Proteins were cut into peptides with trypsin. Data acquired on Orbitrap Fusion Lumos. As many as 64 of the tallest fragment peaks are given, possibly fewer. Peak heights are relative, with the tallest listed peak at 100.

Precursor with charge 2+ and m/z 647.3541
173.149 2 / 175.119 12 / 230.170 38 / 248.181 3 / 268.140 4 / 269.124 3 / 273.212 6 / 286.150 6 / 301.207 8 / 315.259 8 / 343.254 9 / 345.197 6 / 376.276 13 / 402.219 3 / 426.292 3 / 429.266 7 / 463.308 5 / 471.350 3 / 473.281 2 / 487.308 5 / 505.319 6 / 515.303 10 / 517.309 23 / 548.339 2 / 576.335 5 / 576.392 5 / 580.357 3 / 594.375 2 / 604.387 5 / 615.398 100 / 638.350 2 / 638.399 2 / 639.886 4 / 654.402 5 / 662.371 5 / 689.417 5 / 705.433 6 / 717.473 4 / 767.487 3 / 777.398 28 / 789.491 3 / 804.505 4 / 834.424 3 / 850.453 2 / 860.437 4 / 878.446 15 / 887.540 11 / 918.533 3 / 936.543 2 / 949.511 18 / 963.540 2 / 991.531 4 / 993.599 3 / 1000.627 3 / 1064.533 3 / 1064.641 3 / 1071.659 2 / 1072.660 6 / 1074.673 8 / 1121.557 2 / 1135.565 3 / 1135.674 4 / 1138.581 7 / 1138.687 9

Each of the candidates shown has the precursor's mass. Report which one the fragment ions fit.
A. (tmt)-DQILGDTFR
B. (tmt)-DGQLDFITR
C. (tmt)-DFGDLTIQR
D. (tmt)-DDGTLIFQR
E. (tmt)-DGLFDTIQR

E fits best.

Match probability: 0.99
Fragment ions:
y(1) +R: 175.119
y(4) +TIQ: 517.309
y(8): 949.511
b(1) +(tmt)-D: 345.197
b(2) +G: 402.219
b(3) +L: 515.303
b(4) +F: 662.371
b(5) +D: 777.398
b(6) +T: 878.446
b(7) +I: 991.531
y(2)-17: 286.150
b(6)-18: 860.437
a(3): 487.308
a(6): 850.453
a(7): 963.540
p-18^2: 638.350
intact tag: 230.170